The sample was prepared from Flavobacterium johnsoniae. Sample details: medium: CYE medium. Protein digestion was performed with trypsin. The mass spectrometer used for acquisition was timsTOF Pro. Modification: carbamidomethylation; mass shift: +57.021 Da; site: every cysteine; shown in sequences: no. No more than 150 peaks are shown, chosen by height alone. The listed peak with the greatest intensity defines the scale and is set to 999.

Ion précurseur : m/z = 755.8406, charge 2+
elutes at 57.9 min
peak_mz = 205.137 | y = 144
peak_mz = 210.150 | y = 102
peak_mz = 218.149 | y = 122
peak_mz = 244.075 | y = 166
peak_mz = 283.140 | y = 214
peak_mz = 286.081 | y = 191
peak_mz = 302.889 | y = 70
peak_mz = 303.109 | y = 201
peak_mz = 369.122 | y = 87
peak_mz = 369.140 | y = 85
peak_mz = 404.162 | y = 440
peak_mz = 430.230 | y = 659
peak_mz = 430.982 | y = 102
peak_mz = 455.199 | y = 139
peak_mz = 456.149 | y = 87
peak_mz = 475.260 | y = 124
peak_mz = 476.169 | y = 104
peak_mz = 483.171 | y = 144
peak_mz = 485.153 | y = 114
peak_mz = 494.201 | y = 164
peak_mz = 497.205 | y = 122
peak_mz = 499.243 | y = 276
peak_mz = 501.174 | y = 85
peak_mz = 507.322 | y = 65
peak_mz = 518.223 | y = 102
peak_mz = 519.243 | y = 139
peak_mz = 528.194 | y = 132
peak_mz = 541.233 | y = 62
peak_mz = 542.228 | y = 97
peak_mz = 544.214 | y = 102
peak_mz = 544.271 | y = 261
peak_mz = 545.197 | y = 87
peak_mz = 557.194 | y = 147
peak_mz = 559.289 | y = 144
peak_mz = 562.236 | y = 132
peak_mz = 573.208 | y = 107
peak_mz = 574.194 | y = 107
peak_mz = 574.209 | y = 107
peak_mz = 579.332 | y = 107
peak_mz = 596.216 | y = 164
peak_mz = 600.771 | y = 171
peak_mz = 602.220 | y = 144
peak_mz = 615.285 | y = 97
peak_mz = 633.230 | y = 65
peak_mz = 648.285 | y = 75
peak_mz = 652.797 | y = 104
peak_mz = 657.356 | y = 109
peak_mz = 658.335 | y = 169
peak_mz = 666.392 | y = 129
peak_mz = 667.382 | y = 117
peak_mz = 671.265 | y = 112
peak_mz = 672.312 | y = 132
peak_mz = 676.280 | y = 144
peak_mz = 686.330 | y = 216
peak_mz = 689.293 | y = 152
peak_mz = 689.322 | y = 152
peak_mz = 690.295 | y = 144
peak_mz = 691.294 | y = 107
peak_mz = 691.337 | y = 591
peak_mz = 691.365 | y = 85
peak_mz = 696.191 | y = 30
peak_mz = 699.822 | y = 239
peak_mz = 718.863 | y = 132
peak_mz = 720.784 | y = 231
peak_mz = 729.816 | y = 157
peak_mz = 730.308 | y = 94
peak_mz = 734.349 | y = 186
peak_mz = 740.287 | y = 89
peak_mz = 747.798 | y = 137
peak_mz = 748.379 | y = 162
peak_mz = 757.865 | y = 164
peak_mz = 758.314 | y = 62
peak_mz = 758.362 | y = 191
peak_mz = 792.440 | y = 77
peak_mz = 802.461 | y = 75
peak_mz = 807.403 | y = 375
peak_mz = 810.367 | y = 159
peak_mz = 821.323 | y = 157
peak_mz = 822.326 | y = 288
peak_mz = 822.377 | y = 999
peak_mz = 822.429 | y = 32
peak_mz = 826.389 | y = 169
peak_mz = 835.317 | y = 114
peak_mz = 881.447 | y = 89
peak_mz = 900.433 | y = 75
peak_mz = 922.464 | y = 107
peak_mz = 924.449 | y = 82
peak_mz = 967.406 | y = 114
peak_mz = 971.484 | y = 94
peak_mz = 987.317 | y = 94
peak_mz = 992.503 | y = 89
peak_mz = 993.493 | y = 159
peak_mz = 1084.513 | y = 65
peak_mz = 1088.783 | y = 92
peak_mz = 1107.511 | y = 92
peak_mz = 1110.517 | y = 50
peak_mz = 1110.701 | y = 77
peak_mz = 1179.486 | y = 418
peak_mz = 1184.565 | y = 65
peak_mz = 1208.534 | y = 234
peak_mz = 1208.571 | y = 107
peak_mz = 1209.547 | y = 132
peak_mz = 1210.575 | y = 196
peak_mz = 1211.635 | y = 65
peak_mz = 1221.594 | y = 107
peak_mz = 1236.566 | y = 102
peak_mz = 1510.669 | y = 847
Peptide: NGMTDAVMFNPEGK (confident, 99%)
Monoisotopic mass: 1509.6592 Da; Precursor neutral mass: 1509.667 Da; Order not fixed by the main ion series: N1-M3, A6-V7, P11-K14
Ions assigned: 822.377 -> y7 | 1510.669 -> parent | 430.230 -> y4 | 691.337 -> y6 | 404.162 -> b4 | 544.271 -> y5 | 303.109 -> b3 | 286.081 -> b3-NH3 | 689.293 -> b7 | 967.406 -> b9 | 573.208 -> b6-NH3 | 1208.571 -> y11 | 1107.511 -> y10 | 992.503 -> y9 | 501.174 -> b5-H2O